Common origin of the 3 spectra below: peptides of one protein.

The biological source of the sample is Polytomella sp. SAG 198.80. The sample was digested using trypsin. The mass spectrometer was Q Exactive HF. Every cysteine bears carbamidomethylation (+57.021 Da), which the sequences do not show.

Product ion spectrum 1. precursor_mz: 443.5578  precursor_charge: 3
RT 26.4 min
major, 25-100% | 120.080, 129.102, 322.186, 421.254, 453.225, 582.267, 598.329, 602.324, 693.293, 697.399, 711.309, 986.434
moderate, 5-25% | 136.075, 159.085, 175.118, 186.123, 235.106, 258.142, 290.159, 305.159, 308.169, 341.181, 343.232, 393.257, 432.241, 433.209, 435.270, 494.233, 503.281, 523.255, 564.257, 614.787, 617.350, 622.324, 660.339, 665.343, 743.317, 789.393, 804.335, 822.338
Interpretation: TKLFQEEMFR
Reliability: 99%
Matched peaks:
ion	m/z
y(1) +R	175.118
y(2) +F	322.186
y(3) +M	453.225
y(4) +E	582.267
y(5) +E	711.309
y(7) +FQ	986.434
b(3) +TKL	343.232
y(2)-NH3	305.159
y(4)-H2O	564.257
y(5)-H2O	693.293
y(6)-NH3	822.338
immonium F	120.080

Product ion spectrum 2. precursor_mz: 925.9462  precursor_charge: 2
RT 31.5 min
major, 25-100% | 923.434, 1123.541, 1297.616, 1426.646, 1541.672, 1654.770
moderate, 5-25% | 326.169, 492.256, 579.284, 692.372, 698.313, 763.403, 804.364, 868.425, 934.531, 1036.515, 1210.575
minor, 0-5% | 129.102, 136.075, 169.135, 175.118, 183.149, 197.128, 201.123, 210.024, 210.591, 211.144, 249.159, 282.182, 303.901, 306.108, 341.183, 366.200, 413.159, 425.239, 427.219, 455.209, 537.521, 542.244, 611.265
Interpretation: VPIDESSSLCAISPYGR
Reliability: 99%
Matched peaks:
ion	m/z
y(1) +R	175.118
y(4) +PYG	492.256
y(5) +S	579.284
y(6) +I	692.372
y(7) +A	763.403
y(8) +C	923.434
y(9) +L	1036.515
y(10) +S	1123.541
y(11) +S	1210.575
y(12) +S	1297.616
y(13) +E	1426.646
y(14) +D	1541.672
y(15) +I	1654.770
b(2) +VP	197.128
b(4) +ID	425.239
a(2)	169.135
int PI-CO	183.149
int SL	201.123
int PI	211.144
int PID	326.169
int PIDE	455.209
int PIDES	542.244
immonium Y	136.075

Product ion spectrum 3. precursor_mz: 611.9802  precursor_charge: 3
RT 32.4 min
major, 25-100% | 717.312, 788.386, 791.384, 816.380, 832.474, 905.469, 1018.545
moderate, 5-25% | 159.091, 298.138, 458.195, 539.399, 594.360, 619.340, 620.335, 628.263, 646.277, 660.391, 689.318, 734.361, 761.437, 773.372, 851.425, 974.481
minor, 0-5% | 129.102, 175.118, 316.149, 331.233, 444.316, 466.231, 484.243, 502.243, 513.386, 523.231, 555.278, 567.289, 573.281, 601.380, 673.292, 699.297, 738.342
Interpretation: REGDSTAVWATTDLALK
Reliability: 99%
Matched peaks:
ion	m/z
y(3) +ALK	331.233
y(4) +L	444.316
y(6) +TD	660.391
y(7) +T	761.437
y(8) +A	832.474
y(9) +W	1018.545
b(4)	458.195
b(6) +ST	646.277
b(7) +A	717.312
b(8) +V	816.380
y(1)-H2O	129.102
b(6)-H2O	628.263
b(7)-H2O	699.297
a(7)	689.318
a(8)	788.386
immonium W	159.091

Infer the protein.
UDP-glucose 4-epimerase (PPAR00522_LOCUS15270, A0A7S0YIF0, Polytomella parva).

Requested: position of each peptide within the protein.
VPIDESSSLCAISPYGR (143-159), TKLFQEEMFR (160-169), REGDSTAVWATTDLALK (306-322).

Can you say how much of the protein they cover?
12%, that is 44 of 359 residues.